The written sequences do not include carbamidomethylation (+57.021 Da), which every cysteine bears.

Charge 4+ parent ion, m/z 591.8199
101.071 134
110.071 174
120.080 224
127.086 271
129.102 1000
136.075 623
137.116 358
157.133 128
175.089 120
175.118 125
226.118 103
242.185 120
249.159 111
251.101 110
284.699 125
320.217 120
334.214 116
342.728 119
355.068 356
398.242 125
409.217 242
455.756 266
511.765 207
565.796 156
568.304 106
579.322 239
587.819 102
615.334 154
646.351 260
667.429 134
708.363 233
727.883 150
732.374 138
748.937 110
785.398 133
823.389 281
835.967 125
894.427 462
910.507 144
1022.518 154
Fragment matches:
* 175.12 = y1 +R
* 409.22 = y3 +SF
* 579.32 = y5 +GI
* 708.36 = y6 +E
* 823.39 = y7 +D
* 894.43 = y8 +A
* 1022.52 = y9 +K
* 511.77 = y9^2
* 568.30 = y10^2 +L
* 646.35 = y12^2 +GV
* 727.88 = y13^2 +Y
* 785.40 = y14^2 +D
* 667.43 = b6
* 334.21 = b6^2
* 398.24 = b7^2 +Q
* 910.51 = b8 +D
* 455.76 = b8^2
* 565.80 = b10^2 +YG
* 615.33 = b11^2 +V
* 242.19 = internal-LK
* 101.07 = immonium Q
* 120.08 = immonium F
* 136.08 = immonium Y
Top hit: PKRTIAQDYGVLKADEGISFR (99%)
Chemical formula: C105H170N30O32
Monoisotopic mass: 2363.2597 Da
Explained intensity: 57%
Backbone bonds with an ion: 13 of 20
Protein match: Peroxiredoxin-1 (PRDX1, Q06830)
Location: 108-128
Taxon: Homo sapiens
Neutral mass: 2363.250 Da
Order not fixed by the main ion series: P1-A6, G17-I18, S19-F20

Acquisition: Species: Homo sapiens. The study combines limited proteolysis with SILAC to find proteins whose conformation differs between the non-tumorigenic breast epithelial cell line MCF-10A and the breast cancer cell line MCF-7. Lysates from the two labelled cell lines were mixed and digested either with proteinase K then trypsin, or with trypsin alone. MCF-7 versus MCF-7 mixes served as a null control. Fragmentation used: HCD.